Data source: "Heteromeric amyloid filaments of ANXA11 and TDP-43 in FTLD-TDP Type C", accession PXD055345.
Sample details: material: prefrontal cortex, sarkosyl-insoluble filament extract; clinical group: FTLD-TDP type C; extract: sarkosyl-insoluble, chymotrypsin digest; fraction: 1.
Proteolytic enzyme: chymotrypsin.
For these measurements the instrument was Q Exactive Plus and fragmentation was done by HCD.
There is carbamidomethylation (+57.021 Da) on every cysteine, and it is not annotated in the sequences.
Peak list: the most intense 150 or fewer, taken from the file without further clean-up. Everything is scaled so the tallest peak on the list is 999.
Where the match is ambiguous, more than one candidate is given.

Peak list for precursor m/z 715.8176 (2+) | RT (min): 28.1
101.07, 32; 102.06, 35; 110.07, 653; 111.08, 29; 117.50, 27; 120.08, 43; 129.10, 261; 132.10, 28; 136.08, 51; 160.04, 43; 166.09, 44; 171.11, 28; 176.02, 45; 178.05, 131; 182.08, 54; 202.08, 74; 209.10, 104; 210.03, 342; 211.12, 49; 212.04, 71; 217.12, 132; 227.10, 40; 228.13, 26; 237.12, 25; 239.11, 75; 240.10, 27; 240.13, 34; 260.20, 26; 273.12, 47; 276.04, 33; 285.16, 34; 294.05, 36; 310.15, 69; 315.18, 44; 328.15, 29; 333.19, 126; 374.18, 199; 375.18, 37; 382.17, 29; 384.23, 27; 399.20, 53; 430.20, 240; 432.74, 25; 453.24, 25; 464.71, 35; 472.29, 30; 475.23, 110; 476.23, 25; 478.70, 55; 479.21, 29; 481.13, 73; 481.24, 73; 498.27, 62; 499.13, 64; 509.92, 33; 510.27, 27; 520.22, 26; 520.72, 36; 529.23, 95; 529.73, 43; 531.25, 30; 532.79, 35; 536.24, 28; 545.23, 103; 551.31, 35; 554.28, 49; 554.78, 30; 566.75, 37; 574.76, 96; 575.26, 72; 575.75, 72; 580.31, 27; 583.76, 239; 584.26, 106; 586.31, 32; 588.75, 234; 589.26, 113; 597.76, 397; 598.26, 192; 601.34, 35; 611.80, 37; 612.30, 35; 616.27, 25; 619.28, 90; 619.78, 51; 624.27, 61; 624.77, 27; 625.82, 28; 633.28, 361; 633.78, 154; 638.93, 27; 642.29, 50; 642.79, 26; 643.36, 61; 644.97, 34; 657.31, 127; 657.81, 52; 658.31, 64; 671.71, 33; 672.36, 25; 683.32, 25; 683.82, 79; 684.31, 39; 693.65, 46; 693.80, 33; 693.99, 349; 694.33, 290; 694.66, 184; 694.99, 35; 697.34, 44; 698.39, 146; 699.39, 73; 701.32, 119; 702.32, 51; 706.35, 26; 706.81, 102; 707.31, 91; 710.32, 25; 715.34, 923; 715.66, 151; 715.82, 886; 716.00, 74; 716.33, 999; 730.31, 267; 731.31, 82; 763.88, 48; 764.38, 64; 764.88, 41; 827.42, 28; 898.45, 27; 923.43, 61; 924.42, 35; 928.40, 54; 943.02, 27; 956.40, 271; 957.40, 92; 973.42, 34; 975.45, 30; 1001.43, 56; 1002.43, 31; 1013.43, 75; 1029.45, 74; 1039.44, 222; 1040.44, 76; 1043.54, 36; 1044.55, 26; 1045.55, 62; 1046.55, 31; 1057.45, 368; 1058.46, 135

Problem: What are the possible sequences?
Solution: TGRN[Deamidated]DANPETHAF
Estimated confidence: very high

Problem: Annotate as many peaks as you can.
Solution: 716.33 prec^2+ 13C; 715.82 prec^2+; 110.07 Imm-H; 597.76 b11^2+; 1057.45 b10; 633.28 b12^2+; 956.40 b9; 730.31 b7; 430.20 b4; 588.75 b11-18^2+; 1039.44 b10-18; 374.18 y3; 598.26 b11^2+ 13C; 633.78 b12^2+ 13C; 1058.46 b10 13C; 701.32 y6; 589.26 b11-18^2+ 13C; 475.23 y4; 209.10 int(HA); 545.23 b5; 706.81 prec-18^2+; 529.23 b10^2+; 957.40 b9 13C; 707.31 prec-18^2+ 13C; 731.31 b7 13C; 1040.44 b10-18 13C; 239.11 int(TH); 624.27 b12-18^2+; 1001.43 y9; 478.70 b9^2+; 928.40 a9; 702.32 y6 13C; 211.12 int(TH-28); 315.18 b3; 166.09 y1; 120.08 Imm-F; 529.73 b10^2+ 13C; 227.10 int(PE); 375.18 y3 13C; 520.72 b10-17^2+; 102.06 Imm-E; 1002.43 y9 13C; 111.08 Imm-H 13C; 479.21 b9^2+ 13C; 328.15 int(PET); 536.24 int(PETHA); 624.77 b12-18^2+ 13C; 520.22 b10-18^2+; 683.32 y6-18; 476.23 y4 13C; 237.12 y2; 616.27 b6

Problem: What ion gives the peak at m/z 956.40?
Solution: The ion observed at m/z 956.40 is b9. It represents the first 9 residues (TGRNDANPE), charge 1+.

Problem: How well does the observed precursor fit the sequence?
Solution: The m/z should be 715.8184 in theory, so the error is -1.1 ppm.

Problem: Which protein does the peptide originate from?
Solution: Aconitate hydratase, mitochondrial (ACO2, Q99798), residues 477 to 489.